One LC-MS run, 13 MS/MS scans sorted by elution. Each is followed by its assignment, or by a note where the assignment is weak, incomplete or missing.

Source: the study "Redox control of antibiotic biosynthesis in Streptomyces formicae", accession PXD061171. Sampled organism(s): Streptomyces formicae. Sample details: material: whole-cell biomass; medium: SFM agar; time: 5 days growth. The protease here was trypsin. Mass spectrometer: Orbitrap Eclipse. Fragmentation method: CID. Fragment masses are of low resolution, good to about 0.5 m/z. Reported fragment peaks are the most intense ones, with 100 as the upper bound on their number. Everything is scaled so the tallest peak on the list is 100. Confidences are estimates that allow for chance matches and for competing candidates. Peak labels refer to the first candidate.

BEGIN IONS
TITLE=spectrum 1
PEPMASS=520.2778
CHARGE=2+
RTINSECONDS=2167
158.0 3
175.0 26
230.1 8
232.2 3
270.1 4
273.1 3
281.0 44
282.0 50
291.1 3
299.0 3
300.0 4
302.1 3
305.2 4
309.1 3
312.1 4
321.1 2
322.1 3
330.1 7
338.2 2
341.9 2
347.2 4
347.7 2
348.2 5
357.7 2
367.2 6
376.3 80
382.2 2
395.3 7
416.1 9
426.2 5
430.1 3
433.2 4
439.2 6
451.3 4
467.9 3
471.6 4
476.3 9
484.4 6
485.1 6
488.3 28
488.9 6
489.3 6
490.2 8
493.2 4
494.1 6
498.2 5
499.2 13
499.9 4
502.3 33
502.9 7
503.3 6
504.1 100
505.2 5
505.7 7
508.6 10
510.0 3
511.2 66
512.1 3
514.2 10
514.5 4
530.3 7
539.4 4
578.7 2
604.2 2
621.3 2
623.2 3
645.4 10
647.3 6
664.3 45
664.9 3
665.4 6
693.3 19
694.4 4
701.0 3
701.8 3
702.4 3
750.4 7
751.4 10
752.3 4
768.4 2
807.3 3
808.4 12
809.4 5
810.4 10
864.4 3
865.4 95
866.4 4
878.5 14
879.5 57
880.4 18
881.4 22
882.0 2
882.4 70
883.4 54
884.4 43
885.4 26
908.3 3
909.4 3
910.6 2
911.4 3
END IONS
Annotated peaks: no ion series assigned
Suggested sequence: no peptide assigned

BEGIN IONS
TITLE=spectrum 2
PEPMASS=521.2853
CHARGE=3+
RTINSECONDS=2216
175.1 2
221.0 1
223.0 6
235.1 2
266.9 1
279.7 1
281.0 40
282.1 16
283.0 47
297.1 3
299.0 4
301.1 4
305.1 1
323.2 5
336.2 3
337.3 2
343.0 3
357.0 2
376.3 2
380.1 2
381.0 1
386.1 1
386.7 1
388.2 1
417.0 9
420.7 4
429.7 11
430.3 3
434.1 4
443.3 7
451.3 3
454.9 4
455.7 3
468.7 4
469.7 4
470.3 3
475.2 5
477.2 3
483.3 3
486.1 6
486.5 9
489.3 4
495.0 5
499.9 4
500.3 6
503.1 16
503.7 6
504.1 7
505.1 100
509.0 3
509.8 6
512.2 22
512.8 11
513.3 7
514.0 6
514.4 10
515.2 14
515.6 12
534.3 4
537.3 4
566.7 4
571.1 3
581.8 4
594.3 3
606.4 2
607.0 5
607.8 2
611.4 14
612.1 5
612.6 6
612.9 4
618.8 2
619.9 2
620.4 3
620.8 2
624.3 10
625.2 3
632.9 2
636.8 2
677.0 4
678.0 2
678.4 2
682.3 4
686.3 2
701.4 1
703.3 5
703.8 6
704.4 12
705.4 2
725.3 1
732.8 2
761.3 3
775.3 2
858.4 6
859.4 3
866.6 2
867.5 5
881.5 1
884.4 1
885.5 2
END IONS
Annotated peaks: 537.3 (y5) | 624.3 (y6 +S) | 761.3 (y7 +H) | 858.4 (y8 +P) | 429.7 (y8²⁺) | 376.3 (b1 +(+304.21)-A) | 475.2 (b2 +V) | 704.4 (b4 +TQ) | 281.0 (y8-H2O³⁺) | 505.1 (b7-NH3²⁺) | 515.2 (p-H2O³⁺) | 625.2 (y6 isotope) | 705.4 (b4 isotope) | 859.4 (y8 isotope)
Suggested sequence: (+304.21)-AVTQPHSAAYGR
Reliability: about even, 55%

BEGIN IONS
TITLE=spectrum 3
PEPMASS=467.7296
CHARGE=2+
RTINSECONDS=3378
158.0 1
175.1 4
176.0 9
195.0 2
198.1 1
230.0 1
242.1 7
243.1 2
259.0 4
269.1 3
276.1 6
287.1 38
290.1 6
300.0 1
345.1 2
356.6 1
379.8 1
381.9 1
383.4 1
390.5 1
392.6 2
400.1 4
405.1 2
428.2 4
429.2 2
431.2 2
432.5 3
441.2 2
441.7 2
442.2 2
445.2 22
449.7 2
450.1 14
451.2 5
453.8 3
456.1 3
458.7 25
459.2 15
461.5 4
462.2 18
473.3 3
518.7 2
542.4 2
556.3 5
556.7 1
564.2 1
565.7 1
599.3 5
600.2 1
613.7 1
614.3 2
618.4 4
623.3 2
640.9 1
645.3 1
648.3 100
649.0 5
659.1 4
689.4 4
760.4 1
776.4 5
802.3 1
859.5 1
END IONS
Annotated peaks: no ion series assigned
Suggested sequence: not identified

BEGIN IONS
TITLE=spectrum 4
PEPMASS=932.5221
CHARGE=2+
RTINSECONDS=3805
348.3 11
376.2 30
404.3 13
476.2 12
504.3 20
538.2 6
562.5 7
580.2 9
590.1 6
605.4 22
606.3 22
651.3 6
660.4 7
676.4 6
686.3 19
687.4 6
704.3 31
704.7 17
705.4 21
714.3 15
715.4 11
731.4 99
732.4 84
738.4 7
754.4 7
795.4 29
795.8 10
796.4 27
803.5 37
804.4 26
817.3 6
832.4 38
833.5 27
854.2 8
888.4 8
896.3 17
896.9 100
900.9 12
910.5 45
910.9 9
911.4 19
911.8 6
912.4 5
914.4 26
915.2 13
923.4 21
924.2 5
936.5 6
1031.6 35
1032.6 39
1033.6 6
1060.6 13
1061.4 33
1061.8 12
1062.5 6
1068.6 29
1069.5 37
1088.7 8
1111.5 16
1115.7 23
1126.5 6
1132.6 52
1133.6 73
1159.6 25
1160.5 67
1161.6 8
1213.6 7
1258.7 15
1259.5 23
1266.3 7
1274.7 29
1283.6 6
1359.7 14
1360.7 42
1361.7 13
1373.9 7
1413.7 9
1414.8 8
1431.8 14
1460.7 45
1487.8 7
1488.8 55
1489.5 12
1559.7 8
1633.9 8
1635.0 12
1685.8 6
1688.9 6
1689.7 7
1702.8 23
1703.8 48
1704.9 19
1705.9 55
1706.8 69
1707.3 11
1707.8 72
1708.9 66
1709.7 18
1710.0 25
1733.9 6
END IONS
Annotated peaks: no ion series assigned
Suggested sequence: no peptide assigned

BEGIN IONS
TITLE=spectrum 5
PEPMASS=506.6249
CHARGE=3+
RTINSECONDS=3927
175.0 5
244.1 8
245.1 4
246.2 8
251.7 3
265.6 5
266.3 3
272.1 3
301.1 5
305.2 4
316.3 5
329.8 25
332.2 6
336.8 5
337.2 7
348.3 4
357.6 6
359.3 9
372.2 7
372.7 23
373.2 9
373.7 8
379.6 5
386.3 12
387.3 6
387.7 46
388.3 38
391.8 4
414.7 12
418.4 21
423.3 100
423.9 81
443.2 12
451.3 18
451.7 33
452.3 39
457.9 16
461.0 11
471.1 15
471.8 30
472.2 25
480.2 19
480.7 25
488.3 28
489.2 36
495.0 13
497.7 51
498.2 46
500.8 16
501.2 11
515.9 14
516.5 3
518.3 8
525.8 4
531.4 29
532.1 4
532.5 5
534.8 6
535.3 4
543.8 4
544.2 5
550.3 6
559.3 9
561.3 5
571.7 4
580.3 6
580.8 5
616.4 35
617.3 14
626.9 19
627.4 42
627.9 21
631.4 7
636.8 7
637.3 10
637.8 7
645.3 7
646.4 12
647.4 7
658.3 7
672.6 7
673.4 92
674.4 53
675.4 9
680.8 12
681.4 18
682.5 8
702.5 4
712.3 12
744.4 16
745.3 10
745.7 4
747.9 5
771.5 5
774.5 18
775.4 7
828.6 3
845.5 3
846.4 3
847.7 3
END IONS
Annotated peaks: no ion series assigned
Suggested sequence: unidentified

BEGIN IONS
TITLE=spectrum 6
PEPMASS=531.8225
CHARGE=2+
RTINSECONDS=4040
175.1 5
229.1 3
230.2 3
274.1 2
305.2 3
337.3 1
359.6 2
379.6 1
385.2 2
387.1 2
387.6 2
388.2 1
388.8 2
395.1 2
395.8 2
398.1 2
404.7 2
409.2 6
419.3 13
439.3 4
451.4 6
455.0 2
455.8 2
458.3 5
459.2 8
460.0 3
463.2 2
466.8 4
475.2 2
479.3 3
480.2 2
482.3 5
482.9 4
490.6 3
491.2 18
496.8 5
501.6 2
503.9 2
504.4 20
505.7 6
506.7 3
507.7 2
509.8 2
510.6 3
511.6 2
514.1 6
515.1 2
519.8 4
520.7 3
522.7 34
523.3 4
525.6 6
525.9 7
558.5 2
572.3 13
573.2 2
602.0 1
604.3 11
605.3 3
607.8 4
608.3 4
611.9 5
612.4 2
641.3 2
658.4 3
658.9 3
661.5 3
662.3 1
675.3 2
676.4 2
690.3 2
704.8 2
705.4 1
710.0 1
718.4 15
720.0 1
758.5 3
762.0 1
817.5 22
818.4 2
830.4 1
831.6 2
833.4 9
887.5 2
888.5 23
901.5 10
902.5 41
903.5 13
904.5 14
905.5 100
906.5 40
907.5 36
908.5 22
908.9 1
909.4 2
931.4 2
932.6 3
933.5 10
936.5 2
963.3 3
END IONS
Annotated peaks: 175.1 (y1 +R) | 459.2 (y5) | 572.3 (y6 +L) | 491.2 (b1 +(+304.21)-W) | 604.3 (b2 +L) | 661.5 (b3 +G) | 718.4 (b4 +G) | 817.5 (b5 +V) | 888.5 (b6 +A) | 229.1 (y2-NH3) | 463.2 (a1) | 522.7 (p-H2O²⁺) | 460.0 (y5 isotope) | 573.2 (y6 isotope) | 605.3 (b2 isotope) | 662.3 (b3 isotope) | 818.4 (b5 isotope)
Suggested sequence: (+304.21)-WLGGVAR
Reliability: more likely than not, 75%

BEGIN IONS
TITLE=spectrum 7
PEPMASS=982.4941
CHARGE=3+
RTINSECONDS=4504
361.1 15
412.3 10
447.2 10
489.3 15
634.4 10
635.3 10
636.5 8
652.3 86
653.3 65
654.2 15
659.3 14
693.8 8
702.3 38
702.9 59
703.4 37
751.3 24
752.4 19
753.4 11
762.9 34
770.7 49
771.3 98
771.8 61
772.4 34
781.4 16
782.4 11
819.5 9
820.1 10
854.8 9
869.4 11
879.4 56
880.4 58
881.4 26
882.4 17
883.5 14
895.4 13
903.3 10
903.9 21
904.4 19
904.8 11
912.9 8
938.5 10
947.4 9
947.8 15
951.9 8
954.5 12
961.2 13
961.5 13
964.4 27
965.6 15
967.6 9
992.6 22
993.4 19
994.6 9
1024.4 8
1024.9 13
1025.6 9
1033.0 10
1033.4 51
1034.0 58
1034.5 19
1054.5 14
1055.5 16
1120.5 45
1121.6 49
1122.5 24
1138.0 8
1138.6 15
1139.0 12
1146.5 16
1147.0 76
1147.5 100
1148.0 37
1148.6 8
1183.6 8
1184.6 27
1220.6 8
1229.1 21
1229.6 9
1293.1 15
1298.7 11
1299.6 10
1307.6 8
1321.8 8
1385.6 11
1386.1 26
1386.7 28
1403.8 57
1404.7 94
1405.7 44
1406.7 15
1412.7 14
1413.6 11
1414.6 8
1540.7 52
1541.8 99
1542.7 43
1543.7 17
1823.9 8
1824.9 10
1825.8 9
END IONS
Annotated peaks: no ion series assigned
Suggested sequence: no reliable match

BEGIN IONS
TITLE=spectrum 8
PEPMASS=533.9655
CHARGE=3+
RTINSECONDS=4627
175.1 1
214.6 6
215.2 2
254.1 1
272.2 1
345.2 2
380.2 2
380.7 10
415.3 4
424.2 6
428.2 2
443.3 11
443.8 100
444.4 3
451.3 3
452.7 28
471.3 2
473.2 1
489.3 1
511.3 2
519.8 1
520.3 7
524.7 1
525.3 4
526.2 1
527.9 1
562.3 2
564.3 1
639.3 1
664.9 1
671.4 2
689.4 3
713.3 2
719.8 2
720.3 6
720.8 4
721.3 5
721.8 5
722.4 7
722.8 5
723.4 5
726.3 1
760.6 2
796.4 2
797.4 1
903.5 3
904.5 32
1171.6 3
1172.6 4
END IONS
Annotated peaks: 452.7 (b1 +(+304.21)-M(+15.99)) | 1172.6 (b8) | 443.8 (b9³⁺ +R)
Suggested sequence: (+304.21)-M(+15.99)TPATGHRRPR
Reliability: about even, 60%
Alternative assignments: (+304.21)-WAYAFIDRPR with an M+1 precursor [less likely, 20%]

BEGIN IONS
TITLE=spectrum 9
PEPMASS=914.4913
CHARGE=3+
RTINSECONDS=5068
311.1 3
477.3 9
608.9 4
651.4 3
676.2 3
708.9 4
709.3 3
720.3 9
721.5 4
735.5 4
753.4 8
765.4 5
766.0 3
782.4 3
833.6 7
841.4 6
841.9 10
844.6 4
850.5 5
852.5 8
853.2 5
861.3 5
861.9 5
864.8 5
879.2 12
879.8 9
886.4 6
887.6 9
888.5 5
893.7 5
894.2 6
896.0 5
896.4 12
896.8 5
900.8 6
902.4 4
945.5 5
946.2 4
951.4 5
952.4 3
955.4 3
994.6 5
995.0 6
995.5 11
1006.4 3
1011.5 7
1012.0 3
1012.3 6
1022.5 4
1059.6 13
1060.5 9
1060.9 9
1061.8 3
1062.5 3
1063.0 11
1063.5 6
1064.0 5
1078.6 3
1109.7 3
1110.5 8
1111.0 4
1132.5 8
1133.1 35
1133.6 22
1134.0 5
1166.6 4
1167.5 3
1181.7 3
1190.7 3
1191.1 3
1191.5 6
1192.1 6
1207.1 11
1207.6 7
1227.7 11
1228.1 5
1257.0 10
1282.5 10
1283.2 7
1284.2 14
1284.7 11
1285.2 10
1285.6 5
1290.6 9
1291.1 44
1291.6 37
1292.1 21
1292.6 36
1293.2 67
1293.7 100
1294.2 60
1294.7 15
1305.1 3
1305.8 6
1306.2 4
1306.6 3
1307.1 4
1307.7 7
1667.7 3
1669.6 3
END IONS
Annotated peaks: no ion series assigned
Suggested sequence: unidentified

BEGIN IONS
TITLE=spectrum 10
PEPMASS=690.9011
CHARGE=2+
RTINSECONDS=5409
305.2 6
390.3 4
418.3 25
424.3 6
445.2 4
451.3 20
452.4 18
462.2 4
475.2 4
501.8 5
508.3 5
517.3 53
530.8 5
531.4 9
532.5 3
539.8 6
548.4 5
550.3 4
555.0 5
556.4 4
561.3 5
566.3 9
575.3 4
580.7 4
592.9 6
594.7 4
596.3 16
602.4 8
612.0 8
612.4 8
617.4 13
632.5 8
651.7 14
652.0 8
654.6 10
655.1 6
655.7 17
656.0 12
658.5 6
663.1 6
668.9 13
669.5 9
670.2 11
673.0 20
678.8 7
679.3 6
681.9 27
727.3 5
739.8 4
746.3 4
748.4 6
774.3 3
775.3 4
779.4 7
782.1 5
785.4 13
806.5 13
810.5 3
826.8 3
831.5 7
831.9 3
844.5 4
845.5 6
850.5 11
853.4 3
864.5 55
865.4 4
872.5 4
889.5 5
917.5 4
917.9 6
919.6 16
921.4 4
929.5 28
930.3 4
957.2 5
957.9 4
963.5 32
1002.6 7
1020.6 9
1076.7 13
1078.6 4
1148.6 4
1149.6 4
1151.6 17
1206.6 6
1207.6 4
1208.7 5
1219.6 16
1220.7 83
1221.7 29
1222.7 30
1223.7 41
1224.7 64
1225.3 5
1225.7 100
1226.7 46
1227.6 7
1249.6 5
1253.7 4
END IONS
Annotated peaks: no ion series assigned
Suggested sequence: no confident match

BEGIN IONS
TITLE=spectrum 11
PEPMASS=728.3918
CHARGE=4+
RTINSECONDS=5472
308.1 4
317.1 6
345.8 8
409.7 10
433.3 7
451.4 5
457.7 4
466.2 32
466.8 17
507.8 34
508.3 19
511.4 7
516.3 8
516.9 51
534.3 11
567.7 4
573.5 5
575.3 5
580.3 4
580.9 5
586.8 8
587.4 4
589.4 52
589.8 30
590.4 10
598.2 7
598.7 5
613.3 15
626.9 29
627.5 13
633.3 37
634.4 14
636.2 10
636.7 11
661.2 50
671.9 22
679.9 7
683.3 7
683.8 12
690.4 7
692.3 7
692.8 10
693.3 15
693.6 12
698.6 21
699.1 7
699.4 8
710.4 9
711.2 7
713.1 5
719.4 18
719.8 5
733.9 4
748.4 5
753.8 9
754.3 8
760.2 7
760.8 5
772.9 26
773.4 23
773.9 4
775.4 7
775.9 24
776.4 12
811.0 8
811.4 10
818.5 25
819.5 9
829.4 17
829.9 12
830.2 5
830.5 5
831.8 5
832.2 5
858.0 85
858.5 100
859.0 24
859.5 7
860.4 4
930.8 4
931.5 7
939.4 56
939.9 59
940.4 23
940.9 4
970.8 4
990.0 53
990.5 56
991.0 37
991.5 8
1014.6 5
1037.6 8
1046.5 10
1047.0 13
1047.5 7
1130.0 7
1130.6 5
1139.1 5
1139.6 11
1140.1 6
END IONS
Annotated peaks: no ion series assigned
Suggested sequence: unassigned

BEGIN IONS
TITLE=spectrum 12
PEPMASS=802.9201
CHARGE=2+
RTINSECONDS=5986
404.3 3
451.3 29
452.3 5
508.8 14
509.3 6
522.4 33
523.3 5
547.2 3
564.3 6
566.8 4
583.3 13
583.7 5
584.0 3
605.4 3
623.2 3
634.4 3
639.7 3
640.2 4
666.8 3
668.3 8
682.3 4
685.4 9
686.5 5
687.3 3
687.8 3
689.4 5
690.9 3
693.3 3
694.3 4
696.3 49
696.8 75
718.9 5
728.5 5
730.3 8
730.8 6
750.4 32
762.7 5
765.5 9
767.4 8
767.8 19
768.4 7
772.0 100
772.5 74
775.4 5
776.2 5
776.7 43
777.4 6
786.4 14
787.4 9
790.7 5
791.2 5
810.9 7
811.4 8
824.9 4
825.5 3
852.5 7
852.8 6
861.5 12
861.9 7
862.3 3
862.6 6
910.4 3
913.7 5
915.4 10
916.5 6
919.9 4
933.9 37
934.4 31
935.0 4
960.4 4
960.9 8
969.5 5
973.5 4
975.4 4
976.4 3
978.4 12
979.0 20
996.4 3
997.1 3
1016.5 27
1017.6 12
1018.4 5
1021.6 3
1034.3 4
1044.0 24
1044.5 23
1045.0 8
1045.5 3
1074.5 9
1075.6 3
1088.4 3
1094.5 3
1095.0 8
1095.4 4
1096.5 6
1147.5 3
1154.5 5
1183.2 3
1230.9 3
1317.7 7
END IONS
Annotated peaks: no ion series assigned
Suggested sequence: no reliable match

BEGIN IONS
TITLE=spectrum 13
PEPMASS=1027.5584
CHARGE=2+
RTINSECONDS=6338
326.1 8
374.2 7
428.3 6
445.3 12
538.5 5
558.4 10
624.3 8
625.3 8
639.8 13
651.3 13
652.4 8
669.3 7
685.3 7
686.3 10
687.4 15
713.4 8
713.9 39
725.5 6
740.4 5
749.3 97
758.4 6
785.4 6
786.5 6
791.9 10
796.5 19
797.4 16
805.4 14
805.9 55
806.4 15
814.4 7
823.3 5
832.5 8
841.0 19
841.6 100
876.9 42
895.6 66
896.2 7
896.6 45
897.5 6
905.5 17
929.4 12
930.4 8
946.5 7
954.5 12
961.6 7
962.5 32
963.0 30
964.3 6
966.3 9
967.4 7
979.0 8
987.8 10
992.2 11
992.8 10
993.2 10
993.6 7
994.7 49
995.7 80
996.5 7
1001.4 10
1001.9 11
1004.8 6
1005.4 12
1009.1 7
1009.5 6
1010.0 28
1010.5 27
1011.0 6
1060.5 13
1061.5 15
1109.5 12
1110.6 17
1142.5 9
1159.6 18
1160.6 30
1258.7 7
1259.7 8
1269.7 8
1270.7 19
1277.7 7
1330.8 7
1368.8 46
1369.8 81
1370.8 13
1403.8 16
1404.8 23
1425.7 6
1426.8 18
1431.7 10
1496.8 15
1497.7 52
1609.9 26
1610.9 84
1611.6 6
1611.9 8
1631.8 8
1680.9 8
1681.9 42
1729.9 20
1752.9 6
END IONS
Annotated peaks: no ion series assigned
Suggested sequence: no peptide assigned